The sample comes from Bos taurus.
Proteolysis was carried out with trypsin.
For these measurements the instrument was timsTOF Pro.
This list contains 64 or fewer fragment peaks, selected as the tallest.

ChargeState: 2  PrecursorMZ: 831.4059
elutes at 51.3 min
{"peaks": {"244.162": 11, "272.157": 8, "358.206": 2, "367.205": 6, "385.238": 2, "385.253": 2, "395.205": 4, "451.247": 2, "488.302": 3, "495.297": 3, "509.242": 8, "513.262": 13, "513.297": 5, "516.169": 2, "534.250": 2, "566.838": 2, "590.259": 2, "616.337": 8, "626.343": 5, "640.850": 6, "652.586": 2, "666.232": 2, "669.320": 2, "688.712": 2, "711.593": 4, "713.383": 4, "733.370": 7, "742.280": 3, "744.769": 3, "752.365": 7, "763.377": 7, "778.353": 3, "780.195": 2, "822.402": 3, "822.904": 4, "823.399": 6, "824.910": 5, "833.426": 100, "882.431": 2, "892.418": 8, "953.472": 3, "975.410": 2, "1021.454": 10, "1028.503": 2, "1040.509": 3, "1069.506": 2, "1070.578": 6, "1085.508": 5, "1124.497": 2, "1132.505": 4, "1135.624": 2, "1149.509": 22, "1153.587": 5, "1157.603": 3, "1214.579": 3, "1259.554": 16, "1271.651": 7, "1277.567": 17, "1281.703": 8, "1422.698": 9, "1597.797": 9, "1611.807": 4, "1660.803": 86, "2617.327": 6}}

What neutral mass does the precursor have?
Multiplying (m/z − 1.00728) by 2 gives a neutral mass of 1660.797 Da.

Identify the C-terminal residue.
Arginine, R.

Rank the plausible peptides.
TGLLQQEEM[Oxidation]EAQLR
Match confidence: near certain, 99%

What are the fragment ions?
244.16 a3+ | 272.16 b3+ | 385.24 b4+ | 495.30 b5-H2O+ | 513.30 b5+ | 616.34 y5+ | 752.37 y12++ | 763.38 y6+ | 822.40 parent-H2O++ | 822.90 parent-NH3++ | 823.40 parent-NH3++ isotope | 892.42 y7+ | 1021.45 y8+ | 1085.51 y9-CH4SO+ | 1149.51 y9+ | 1259.55 y10-H2O+ | 1277.57 y10+

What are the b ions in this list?
b3, b4 and b5.

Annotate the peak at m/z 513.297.
m/z: 513.297 | Ion: b5+ | Description: the first 5 residues (TGLLQ), charge 1+

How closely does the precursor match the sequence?
The theoretical value, m/z 831.4118, yields a relative error of -7.1 ppm.